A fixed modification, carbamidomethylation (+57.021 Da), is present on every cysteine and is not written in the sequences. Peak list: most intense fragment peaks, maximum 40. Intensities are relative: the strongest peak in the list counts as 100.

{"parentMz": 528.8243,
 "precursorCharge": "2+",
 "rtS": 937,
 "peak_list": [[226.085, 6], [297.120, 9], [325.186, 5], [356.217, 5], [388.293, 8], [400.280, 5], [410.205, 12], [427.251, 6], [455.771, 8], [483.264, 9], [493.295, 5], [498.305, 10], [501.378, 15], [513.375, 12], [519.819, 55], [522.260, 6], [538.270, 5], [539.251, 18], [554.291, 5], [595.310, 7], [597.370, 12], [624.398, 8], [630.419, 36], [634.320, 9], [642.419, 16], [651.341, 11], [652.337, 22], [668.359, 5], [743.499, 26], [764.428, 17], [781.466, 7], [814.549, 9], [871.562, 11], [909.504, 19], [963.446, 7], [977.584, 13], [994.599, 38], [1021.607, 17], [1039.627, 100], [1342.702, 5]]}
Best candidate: no confident match

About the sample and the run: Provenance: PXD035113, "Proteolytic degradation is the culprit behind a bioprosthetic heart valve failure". Species of origin: Homo sapiens. Proteolysis: trypsin. The mass spectrometer was maXis.